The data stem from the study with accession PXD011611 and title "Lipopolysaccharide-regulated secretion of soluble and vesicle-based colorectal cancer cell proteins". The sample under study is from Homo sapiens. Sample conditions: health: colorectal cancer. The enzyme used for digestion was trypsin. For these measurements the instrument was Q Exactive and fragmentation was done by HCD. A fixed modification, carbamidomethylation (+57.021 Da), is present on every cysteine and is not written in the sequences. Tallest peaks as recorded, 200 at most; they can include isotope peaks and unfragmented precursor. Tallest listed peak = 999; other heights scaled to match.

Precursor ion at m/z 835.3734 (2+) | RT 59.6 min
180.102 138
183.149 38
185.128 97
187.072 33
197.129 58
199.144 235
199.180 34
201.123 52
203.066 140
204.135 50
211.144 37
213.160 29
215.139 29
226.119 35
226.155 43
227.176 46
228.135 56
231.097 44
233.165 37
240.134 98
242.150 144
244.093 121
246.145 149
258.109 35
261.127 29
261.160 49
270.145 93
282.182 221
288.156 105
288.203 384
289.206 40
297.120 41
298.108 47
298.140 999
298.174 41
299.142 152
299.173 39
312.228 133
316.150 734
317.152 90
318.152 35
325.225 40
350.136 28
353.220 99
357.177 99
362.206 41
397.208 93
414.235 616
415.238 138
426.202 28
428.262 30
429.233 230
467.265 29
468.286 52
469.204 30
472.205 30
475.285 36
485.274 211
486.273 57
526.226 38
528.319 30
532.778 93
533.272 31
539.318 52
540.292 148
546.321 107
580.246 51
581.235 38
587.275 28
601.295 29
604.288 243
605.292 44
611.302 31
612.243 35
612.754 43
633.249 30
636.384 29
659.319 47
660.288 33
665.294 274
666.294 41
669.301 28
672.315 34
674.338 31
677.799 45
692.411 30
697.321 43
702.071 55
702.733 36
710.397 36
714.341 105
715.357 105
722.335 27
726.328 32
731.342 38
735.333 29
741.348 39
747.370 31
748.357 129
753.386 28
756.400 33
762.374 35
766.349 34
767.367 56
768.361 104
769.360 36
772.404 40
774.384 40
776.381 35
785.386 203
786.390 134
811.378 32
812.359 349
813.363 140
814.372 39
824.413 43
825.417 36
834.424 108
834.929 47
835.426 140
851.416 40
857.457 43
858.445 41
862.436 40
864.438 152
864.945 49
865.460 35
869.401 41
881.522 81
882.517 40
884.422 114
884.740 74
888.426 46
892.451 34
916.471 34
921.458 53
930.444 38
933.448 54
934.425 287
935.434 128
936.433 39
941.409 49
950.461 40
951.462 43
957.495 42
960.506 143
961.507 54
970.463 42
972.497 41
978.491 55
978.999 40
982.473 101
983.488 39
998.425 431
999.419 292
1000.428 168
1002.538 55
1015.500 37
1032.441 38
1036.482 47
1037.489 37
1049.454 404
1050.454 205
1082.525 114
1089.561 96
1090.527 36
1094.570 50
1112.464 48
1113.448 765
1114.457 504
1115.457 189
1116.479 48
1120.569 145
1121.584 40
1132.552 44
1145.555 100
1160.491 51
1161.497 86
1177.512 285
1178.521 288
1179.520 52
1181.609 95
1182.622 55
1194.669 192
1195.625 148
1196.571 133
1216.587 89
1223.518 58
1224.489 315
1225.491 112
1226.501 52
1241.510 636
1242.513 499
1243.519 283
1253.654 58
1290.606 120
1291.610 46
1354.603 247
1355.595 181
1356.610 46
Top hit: DSLLQDGEFS[Formyl]M[Oxidation]DLR, probability 0.90
Intensity explained: 48%
Bond coverage: 9 of 13
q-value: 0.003
Taxon: Homo sapiens
Neutral mass: 1668.732 Da
Order not fixed by the main ion series: D1-S2, S10-D12, L13-R14
Marked peaks: b2 (203.066) | a3 (288.156) | y2 (288.203) | y2 isotope (289.206) | b3-H2O (298.140) | b3-H2O isotope (299.142) | b3 (316.150) | b3 isotope (317.152) | int(LQD) (357.177) | b4 (429.233) | y5-CH4SO (601.295) | y10-NH3++ (612.754) | y5 (665.294) | y5 isotope (666.294) | b6 (672.315) | y11++ (677.799) | y6-CH4SO (748.357) | y6 (812.359) | y6 isotope (813.363) | y6 2nd isotope (814.372) | y8-CH4SO (934.425) | y8-CH4SO isotope (935.434) | y8-CH4SO 2nd isotope (936.433) | y7 (941.409) | y8 (998.425) | y9-CH4SO (1049.454) | y9-CH4SO isotope (1050.454) | y9 (1113.448) | y9 isotope (1114.457) | y9 2nd isotope (1115.457) | y10-CH4SO (1177.512) | y10-CH4SO isotope (1178.521) | y10-CH4SO 2nd isotope (1179.520) | y10-NH3 (1224.489) | y10-NH3 isotope (1225.491) | y10-NH3 2nd isotope (1226.501) | y10 (1241.510) | y10 isotope (1242.513) | y10 2nd isotope (1243.519) | y11 (1354.603) | y11 isotope (1355.595)